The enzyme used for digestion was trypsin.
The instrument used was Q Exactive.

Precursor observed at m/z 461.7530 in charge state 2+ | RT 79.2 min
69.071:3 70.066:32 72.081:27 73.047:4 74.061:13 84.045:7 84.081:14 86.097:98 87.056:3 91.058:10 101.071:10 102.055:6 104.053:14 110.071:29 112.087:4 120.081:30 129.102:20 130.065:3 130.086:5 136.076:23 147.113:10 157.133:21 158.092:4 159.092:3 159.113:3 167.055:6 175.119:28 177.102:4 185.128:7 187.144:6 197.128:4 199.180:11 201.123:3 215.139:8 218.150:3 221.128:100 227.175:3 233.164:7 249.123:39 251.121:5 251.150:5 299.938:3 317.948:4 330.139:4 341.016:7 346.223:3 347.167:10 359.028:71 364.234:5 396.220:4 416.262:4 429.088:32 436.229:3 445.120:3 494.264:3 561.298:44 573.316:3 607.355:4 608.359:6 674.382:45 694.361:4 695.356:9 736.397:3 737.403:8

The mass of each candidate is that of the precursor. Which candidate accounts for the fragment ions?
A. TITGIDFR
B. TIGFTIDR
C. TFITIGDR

Choose C, TFITIGDR.

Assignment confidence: confident, 98%
Marked peaks: {"a1": 74.06, "immonium L/I": 86.10, "immonium R-NH3": 112.09, "immonium F": 120.08, "y1-NH3": 158.09, "y1": 175.12, "internal IT-CO": 187.14, "internal IT-H2O": 197.13, "internal IT": 215.14, "a2": 221.13, "b2": 249.12, "y3-NH3": 330.14, "y3": 347.17, "y5": 561.30, "y6": 674.38}